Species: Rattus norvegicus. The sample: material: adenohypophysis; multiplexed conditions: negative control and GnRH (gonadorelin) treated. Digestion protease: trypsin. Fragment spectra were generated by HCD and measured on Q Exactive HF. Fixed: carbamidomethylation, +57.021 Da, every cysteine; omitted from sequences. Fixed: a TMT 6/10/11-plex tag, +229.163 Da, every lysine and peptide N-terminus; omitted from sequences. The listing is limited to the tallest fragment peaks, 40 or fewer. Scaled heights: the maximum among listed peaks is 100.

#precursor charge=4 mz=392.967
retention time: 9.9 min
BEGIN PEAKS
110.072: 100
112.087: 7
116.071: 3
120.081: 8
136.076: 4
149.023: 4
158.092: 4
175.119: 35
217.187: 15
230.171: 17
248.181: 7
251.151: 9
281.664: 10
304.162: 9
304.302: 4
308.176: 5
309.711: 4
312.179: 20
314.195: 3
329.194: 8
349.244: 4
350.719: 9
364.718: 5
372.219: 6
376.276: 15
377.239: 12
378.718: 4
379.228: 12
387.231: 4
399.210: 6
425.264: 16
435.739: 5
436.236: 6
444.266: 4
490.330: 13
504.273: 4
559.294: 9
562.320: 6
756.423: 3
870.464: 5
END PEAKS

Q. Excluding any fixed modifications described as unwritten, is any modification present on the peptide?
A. No, there is none to report.

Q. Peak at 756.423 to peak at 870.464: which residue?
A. The spacing comes out at 114.041. That corresponds to asparagine (N), residue mass 114.043.

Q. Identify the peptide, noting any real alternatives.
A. FLHENHHIHR
P(correct): 0.99

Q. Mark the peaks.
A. imm H (110.072), imm R-17 (112.087), imm F (120.081), y(1)-17 (158.092), y(1) (175.119), cleaved tag (230.171), internal LH (251.151), y(4)^2 (281.664), y(2) (312.179), b(3)^2 (314.195), a(1) (349.244), b(1) (377.239), b(4)^2 (378.718), y(3) (425.264), b(5)^2 (435.739), b(2) (490.330), b(6)^2 (504.273), y(4) (562.320), b(4) (756.423), b(5) (870.464)

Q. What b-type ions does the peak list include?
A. b1, b2, b3, b4, b5 and b6.

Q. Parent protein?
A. Interleukin-1 receptor-associated kinase 4 (Irak4, A0A8I6G1H3), residues 303 to 312.

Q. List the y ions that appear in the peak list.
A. y1, y2, y3 and y4.

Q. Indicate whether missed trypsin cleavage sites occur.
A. It has none.